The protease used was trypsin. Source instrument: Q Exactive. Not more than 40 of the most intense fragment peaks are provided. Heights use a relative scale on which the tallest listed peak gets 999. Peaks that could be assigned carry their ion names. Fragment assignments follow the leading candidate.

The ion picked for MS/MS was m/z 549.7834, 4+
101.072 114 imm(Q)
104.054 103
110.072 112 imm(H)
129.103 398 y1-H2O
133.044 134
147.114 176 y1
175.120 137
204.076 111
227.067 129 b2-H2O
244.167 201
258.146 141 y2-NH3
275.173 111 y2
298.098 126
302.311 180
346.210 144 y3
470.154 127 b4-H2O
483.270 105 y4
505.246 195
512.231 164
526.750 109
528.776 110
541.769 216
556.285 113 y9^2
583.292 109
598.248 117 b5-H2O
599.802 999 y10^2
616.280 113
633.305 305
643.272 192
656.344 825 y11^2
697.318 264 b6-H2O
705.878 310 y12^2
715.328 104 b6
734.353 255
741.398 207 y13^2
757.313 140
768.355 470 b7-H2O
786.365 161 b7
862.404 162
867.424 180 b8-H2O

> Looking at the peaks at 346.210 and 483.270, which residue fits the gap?
The gap amounts to 137.060; the matching residue is histidine (H) at residue mass 137.059.

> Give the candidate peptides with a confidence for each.
EDQDKVAVLSQNRTEHAQK (prob. 0.99)

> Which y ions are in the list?
y1, y2, y3, y4, y9, y10, y11, y12 and y13.

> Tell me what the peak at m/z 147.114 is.
Identity of m/z 147.114: y1 - the last residue (K), charge 1+.

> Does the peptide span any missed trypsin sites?
Yes, 2: after K5 and R13.

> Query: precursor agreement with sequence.
From the calculated m/z, 549.7805, an error of +5.2 ppm follows.